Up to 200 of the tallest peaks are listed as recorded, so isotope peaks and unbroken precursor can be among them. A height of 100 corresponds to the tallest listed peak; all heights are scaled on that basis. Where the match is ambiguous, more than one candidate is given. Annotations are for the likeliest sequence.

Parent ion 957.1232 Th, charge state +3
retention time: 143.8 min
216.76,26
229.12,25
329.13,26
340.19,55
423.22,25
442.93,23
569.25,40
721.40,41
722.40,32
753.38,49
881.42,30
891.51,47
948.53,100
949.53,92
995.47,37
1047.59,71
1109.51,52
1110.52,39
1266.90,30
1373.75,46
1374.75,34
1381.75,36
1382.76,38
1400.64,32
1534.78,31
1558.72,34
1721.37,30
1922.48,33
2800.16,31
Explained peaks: 340.19 int(PEI), 1109.51 y9, 753.38 b7, 569.25 b5, 1110.52 y9 13C, 995.47 y8, 1558.72 y13, 1400.64 y11, 881.42 y7, 423.22 y3
Candidate: NDPEILAMTNLVSAYQNNDITEFEK 90%
Formula: C124H193N31O45S | Calculated monoisotopic mass: 2868.3488 Da | Matched intensity: 33% | Bonds covered: 8 of 24 | Observed mass: 2868.348 Da | Order not shown by the fragments: N1-I5, L6-A7, M8-V12, S13-A14, Y15-Q16, D19-E22, F23-K25

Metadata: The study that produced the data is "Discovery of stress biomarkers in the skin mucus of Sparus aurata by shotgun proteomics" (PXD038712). Source species: Sparus aurata. Recorded for this sample: material: skin mucus; treatment: hypoxia. Proteolysis: trypsin. Spectra were acquired on Q Exactive.